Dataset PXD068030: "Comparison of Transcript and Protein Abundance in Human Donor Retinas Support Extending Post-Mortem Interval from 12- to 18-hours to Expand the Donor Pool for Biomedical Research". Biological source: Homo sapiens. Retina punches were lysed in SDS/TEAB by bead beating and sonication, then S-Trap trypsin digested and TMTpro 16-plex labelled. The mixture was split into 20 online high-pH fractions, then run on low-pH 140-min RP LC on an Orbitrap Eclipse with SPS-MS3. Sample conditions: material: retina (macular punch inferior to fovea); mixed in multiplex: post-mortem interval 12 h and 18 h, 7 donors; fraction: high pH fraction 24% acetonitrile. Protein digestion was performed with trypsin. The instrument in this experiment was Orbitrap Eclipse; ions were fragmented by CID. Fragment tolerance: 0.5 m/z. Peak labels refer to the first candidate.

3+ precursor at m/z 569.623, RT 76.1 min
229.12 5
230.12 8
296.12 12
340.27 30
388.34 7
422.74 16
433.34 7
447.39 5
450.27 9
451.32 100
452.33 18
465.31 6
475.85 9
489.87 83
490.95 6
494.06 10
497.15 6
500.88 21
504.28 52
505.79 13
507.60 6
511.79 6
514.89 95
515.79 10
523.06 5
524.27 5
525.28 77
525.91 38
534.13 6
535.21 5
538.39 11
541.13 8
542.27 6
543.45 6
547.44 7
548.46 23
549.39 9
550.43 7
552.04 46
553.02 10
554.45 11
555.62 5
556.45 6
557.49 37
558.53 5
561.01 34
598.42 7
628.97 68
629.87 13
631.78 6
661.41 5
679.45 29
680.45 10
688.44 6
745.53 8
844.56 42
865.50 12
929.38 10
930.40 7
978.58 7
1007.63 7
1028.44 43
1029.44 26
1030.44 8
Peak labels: 451.32 = y1, 679.45 = y3, 340.27 = y3(2+), 447.39 = y5(2+), 511.79 = y6(2+), 525.91 = y10(3+), 929.38 = b7, 465.31 = b7(2+), 1028.44 = b8, 514.89 = b8(2+), 628.97 = b10(2+), 433.34 = y1-H2O, 548.46 = y2-H2O, 661.41 = y3-H2O, 505.79 = b8-H2O(2+), 452.33 = y1+i, 549.39 = y2-H2O+i, 680.45 = y3+i, 930.40 = b7+i, 1029.44 = b8+i
Call: MHMWVEDVLDK(tmtpro)
Certainty: 98%
Could also be: none
Calculated monoisotopic mass: 1705.8492 Da
Bond coverage: 6 of 10
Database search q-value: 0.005
Protein: Prenylcysteine oxidase 1 (PCYOX1, Q9UHG3)
Protein positions: 152-162
Observed mass: 1705.847 Da